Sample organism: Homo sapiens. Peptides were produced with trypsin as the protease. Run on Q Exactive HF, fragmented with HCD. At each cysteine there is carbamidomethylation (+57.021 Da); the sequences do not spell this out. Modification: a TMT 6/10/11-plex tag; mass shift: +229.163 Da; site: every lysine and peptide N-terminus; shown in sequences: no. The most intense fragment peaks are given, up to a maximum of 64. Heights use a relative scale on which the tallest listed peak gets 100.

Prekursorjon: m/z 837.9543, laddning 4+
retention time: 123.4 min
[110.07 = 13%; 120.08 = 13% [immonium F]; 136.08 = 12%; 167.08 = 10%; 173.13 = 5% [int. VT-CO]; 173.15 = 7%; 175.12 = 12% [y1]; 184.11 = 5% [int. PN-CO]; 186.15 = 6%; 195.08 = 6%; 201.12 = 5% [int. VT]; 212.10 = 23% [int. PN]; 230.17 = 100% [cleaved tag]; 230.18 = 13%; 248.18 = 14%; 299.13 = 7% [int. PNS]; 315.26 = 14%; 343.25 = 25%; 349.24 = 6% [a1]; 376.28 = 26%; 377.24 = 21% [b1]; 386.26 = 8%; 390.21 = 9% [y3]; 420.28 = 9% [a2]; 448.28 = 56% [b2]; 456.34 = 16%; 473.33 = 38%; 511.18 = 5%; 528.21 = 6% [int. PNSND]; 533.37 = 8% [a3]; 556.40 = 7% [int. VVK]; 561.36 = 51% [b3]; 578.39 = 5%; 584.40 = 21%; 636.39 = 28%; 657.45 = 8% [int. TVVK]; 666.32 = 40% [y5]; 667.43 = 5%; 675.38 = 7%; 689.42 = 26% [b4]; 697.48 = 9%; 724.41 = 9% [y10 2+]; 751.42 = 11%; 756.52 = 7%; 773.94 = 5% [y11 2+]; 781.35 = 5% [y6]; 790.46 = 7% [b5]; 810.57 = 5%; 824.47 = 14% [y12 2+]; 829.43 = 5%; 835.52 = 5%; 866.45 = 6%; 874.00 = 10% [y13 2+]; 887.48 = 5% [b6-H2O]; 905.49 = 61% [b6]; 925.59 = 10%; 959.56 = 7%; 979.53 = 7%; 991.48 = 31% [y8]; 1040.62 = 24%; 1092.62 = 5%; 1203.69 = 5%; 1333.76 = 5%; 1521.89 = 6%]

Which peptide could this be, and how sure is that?
1. FAIQTDPNSNDGLVTVVKPIDFETNR, probability 0.99
Further peaks fit a co-eluting peptide: IIQLLDDYPK [z=2] - y1 376.28, b2 456.34, y2 473.33, b3 584.40, y3 636.39, b4 697.48, y4 751.42, b5 810.57, y5 866.45, b6 925.59, y6 979.53, b7 1040.62, y7 1092.62, b8 1203.69, y9 1333.76